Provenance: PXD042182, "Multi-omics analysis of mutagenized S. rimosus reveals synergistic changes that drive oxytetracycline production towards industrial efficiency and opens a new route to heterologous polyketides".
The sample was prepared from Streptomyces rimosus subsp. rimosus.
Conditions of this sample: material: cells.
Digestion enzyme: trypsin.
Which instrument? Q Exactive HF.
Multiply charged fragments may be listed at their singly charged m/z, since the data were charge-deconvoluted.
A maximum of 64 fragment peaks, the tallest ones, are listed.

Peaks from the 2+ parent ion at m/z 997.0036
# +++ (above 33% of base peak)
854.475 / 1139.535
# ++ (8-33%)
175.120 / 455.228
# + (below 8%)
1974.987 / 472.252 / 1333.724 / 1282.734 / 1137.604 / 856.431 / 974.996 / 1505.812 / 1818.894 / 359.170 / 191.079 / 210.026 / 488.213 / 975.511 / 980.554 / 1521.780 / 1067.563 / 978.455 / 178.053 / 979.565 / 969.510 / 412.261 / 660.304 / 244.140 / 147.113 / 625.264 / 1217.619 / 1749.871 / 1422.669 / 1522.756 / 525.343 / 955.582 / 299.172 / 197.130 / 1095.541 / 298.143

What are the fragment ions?
175.120: y1, 197.130: int. PV, 244.140: b2, 298.143: int. PAE, 359.170: b3, 455.228: y4-17, 472.252: y4, 488.213: b4, 660.304: b6, 854.475: y8, 856.431: b8, 969.510: y9, 1137.604: y11, 1139.535: b11, 1333.724: y13, 1505.812: y15, 1521.780: b15, 1749.871: y17, 1818.894: b18

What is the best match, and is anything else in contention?
SRDETAPVPADPTALPAER
Confidence: near certain

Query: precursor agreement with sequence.
theoretical_mz=997.0029; error=+0.7 ppm.

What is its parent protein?
EcsC family protein (SRIMR7_09905, A0ABY3YXA5), residues 23 to 41.